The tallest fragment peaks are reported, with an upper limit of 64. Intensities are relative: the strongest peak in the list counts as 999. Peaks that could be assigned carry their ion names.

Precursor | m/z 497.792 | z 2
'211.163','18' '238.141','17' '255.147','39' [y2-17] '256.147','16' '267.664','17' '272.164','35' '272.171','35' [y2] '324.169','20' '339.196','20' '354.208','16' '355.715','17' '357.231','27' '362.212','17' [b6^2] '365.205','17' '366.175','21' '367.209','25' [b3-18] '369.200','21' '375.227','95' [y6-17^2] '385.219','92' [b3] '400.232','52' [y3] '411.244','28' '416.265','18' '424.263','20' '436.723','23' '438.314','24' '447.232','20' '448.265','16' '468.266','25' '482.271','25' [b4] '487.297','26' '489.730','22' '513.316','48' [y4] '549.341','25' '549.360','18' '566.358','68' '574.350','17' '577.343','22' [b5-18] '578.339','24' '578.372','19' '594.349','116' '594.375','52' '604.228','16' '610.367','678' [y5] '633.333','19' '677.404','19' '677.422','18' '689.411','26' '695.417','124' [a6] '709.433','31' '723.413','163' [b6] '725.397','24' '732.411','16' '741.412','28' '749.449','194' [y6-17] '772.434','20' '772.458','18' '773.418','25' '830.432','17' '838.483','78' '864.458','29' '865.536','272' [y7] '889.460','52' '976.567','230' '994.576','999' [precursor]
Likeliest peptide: EVRPLQPR [98%]
PTMs: none
Monoisotopic mass: 993.5720 Da
Explained intensity: 66%
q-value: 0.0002
Protein's organism: Escherichia coli

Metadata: The study covers Saccharomyces cerevisiae and Escherichia coli str. K-12 substr. W3110. The proteins were cleaved with trypsin. MS instrument: Bruker Daltonics timsTOF series.